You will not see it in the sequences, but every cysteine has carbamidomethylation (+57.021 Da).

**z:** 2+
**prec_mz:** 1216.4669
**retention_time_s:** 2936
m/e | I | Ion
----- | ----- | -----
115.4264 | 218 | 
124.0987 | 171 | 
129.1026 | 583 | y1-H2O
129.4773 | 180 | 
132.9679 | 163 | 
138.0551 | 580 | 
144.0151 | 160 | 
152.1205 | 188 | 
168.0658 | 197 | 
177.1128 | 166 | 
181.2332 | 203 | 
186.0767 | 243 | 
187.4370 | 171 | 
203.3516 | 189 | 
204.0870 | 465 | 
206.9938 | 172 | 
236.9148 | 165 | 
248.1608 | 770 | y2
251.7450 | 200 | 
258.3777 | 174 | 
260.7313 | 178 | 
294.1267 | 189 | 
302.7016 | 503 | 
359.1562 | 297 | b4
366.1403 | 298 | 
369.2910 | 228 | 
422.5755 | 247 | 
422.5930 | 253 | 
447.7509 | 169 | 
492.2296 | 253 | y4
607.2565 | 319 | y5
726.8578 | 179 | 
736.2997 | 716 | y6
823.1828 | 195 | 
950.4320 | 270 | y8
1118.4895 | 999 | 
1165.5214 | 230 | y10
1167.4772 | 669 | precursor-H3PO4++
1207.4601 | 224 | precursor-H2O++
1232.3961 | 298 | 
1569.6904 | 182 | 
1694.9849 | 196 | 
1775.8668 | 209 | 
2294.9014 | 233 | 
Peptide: SDGVKES(ph)S(ph)ESTNTTIEDEDTK (prob. 25%) / S(ph)DGVKES(ph)SESTNTTIEDEDTK (prob. 15%) / SDGVKES(ph)SES(ph)TNTTIEDEDTK (prob. 10%) / SDGVKESS(ph)ES(ph)TNTTIEDEDTK (prob. 10%) / other (prob. 40%)
Positional isomers that this scan does not fully resolve.

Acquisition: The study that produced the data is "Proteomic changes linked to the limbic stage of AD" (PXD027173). Origin (species): Homo sapiens. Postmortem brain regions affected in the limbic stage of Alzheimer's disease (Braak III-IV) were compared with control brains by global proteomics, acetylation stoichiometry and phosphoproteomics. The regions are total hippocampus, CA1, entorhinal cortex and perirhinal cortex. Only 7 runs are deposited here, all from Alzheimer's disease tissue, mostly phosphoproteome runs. Sample details: material: brain tissue, CA1 field of hippocampus; clinical group: Alzheimer's disease (Braak stage III-IV); extract: Fe(III)-IMAC phosphopeptide enrichment. The protease here was trypsin. Spectra from Q Exactive HF, fragmentation method HCD.